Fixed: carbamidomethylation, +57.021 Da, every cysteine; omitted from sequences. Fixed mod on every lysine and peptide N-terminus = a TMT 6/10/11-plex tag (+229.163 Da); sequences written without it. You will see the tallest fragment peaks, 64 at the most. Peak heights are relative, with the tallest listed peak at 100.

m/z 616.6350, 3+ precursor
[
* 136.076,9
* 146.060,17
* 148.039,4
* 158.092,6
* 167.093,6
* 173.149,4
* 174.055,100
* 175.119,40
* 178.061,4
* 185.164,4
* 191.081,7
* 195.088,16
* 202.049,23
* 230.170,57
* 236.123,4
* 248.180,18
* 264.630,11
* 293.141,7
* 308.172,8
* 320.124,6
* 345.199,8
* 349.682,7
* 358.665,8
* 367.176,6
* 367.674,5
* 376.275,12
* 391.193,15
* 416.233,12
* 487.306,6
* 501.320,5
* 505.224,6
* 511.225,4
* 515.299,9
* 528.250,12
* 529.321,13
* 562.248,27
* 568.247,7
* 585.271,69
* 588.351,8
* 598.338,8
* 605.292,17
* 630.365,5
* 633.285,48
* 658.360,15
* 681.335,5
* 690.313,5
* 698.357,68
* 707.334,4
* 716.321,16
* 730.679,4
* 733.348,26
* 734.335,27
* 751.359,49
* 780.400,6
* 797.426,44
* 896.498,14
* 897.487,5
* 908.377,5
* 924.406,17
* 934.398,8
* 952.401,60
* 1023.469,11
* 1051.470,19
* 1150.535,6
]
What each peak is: 585.271 y(5)+ | 698.357 y(6)+ | 952.401 b(6)+ | 230.170 intact tag | 633.285 b(4)+ | 797.426 y(7)+ | 175.119 y(1)+ | 734.335 b(5)+ | 562.248 b(3)+ | 1051.470 b(7)+ | 924.406 a(6)+ | 605.292 a(4)+ | 195.088 GH internal | 716.321 b(5)-H2O+ | 391.193 y(3)+ | 896.498 y(8)+ | 528.250 y(4)+ | 264.630 y(4)++ | 1023.469 a(7)+ | 345.199 b(1)+ | 308.172 LGH internal | 934.398 b(6)-H2O+ | 293.141 y(5)++ | 568.247 y(5)-NH3+ | 349.682 y(6)++ | 505.224 b(2)+ | 320.124 TW(diox) internal | 1150.535 b(8)+ | 167.093 GH-CO internal | 158.092 y(1)-NH3+ | 780.400 y(7)-NH3+ | 681.335 y(6)-NH3+ | 511.225 y(4)-NH3+
What it could be:
1. DCGATW(diox)VVLGHSER | 90%
Modified residues: dioxidation on W6; Molecular formula: C75[13C]4H123N22[15N]O26S; Theoretical neutral mass: 1846.8835 Da; Error: -0.2 ppm; Share of listed intensity explained: 63%; Observed mass: 1846.883 Da

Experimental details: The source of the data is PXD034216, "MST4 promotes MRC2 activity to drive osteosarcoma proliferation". Organism: Homo sapiens. The sample: strain: SaOS-2; material: osteosarcoma cells; tmt mix: MST4 overexpression and empty vector control, three replicates each. The proteins were cleaved with trypsin. Instrument used: Orbitrap Fusion. Fragmentation used: HCD.